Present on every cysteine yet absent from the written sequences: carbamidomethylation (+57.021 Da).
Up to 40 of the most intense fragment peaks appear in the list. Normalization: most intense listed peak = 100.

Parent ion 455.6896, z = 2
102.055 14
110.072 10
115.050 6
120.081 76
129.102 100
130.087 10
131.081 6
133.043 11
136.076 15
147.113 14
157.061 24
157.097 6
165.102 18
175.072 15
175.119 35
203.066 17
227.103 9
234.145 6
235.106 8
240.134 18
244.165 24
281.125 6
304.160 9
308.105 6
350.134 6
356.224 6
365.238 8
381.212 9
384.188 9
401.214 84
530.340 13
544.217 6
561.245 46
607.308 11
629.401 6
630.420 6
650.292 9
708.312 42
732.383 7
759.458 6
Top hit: SDFCPER
Reliability: near certain, 99%
Alternatives: n/a
Mods: only the fixed ones
Elemental formula: C37H55N11O14S
Calculated monoisotopic mass: 909.3651 Da
Error: -0.5 ppm
Matched intensity: 53%
Bond coverage: 5 of 6
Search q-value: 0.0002
Measured neutral mass: 909.365 Da
Stretches of unproven order: S1-D2
Labelled peaks:
y1 175.119
y2 304.160
y3 401.214
y4 561.245
y4^2+ 281.125
y5 708.312
b2 203.066
b3 350.134
y3-NH3 384.188
y4-NH3 544.217
a2 175.072
internal-PE 227.103
internal-FC 308.105
imm(E) 102.055
imm(F) 120.081
imm(C(cam)) 133.043

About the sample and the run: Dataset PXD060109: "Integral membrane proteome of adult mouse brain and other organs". The sample material stems from Mus musculus. Sample conditions: genotype: wild type; material: kidney; extract: integral membrane fraction (carbonate-extracted); time: adult. Protease for the digest: trypsin.